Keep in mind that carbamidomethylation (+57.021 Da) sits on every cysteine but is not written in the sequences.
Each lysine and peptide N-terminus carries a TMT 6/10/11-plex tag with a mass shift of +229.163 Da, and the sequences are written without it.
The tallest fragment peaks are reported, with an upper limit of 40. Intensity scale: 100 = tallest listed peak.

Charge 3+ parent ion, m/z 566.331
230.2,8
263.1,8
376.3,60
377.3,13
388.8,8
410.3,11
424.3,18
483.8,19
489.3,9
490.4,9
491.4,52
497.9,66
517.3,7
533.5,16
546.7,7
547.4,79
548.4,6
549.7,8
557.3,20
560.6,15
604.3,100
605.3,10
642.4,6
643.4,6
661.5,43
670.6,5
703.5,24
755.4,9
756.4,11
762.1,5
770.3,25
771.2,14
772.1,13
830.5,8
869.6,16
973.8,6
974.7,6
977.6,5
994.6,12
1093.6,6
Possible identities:
  REFNAFVLDK, high, 99%
Chemical formula: C73[13C]8H127N17[15N]2O20
Bond coverage: 6 of 9
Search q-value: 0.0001
Protein's organism: Homo sapiens
Order taken from the database: R1-N4
Annotated peaks:
604.3: y3+ or b8++
547.4: b7++
497.9: b6++
376.3: y1+
491.4: y2+
661.5: b9++
703.5: y4+
424.3: b5++
560.6: prec-H2O+++
377.3: y1+ iso1
994.6: b6+
388.8: b4++
830.5: b5-NH3+
1093.6: b7+
977.6: b6-NH3+

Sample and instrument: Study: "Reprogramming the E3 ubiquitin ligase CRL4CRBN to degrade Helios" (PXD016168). The sample originates from Homo sapiens. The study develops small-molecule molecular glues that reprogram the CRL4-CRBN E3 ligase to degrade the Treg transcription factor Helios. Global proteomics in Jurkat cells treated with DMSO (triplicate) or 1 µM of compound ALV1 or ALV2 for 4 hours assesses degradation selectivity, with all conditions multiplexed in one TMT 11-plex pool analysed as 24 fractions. Experimental condition: run type: fraction series; strain: Jurkat; material: cells; health: T-cell acute lymphoblastic leukemia cell line; time: 4 hours; tmt channels: vehicle (DMSO) x3, ALV1 1 µM, ALV2 1 µM; fraction: 14. Digestion: trypsin. The measurements used Orbitrap Fusion Lumos as the mass spectrometer and CID for fragmentation. MS2 resolution: low (0.5 m/z tolerance).